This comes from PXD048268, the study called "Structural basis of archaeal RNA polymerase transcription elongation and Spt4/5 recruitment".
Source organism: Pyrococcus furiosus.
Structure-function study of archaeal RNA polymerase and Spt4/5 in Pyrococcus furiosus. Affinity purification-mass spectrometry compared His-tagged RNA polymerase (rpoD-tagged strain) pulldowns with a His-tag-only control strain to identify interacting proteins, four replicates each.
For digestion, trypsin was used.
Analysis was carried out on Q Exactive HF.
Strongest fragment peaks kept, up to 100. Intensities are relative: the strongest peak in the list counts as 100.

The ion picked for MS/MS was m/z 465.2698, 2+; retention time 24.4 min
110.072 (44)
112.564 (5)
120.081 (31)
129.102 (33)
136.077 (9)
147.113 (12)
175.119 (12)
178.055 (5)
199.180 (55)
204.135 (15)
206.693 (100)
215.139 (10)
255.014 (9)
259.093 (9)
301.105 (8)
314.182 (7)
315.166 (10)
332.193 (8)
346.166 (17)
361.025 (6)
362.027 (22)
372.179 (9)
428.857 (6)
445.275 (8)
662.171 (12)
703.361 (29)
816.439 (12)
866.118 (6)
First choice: ILEELQGK 99%
Theoretical neutral mass: 928.5229 Da
Error: +2.3 ppm
Matched intensity: 39%
Bond coverage: 6 of 7
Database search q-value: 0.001
Source protein: DUF655 domain-containing protein (PFDSM3638_09365, A0A5C0XXH2)
Stretches of unproven order: none
Identified fragments: {"a2": 199.180, "y1-H2O": 129.102, "y6": 703.361, "y2": 204.135, "y7": 816.439, "y1": 147.113, "y3-NH3": 315.166, "LEE internal": 372.179, "y3": 332.193, "y4": 445.275, "y3-H2O": 314.182}